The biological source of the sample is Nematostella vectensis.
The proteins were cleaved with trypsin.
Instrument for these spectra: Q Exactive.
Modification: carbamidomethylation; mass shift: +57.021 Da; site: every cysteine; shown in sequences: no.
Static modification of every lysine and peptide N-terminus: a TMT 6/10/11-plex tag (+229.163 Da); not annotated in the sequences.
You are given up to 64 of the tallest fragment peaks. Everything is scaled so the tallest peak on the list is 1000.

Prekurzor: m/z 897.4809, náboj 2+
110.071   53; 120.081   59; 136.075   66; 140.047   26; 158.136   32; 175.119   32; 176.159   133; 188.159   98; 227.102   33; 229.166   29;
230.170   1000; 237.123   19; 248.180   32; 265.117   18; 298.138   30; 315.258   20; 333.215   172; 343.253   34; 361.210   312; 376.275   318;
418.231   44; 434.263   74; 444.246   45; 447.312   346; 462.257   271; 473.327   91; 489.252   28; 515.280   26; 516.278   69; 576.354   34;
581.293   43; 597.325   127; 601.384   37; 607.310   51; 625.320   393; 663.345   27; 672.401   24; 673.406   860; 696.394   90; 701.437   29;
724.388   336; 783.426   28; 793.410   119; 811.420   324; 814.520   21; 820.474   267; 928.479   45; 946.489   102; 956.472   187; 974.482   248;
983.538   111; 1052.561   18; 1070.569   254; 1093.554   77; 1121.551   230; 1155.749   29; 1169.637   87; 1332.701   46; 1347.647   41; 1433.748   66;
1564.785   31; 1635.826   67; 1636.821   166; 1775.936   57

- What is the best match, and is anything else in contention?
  {"MTYVSYFPEAK": "99%"}

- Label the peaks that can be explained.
  376.275	y1
447.312	y2
576.354	y3
673.406	y4
820.474	y5
983.538	y6
1070.569	y7
1169.637	y8
1332.701	y9
1433.748	y10
361.210	b1
462.257	b2
625.320	b3
724.388	b4
811.420	b5
974.482	b6
1121.551	b7
1347.647	b9
1052.561	y7-H2O
444.246	b2-H2O
607.310	b3-H2O
793.410	b5-H2O
956.472	b6-H2O
333.215	a1
434.263	a2
597.325	a3
696.394	a4
783.426	a5
946.489	a6
1093.554	a7
227.102	internal PE
237.123	internal TY-CO
265.117	internal TY
298.138	internal PEA
120.081	immonium F
136.075	immonium Y
230.170	tag ion